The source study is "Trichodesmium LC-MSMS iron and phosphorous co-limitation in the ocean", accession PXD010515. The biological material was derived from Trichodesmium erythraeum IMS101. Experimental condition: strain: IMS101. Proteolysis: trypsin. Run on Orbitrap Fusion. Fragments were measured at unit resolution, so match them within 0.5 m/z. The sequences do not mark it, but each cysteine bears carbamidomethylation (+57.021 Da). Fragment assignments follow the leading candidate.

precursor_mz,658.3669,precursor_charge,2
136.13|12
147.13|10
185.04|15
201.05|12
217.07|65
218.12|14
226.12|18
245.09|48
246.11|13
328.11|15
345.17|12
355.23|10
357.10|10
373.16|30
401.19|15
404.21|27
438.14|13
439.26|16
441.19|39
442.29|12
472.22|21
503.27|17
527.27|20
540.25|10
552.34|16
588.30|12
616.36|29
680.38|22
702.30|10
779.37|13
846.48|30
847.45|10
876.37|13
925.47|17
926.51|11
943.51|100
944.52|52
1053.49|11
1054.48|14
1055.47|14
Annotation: y1 at 147.13, y2 at 246.11, y4 at 404.21, y5 at 503.27, y6 at 616.36, y8 at 846.48, y9 at 943.51, y9²⁺ at 472.22, b2 at 245.09, b3 at 373.16, y9-H2O at 925.47, b3-H2O at 355.23, b10-NH3 at 1053.49, a2 at 217.07, a3 at 345.17, y8 iso1 at 847.45, y9 iso1 at 944.52
Assignment: PFQPTELVGTVK (prob. 99%)
Modifications: none
Chemical formula: C61H98N14O18
Calculated mass: 1314.7184 Da
Error: +0.7 ppm
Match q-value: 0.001
Measured neutral mass: 1314.719 Da
Stretches of unproven order: P1-F2, T5-E6, G9-T10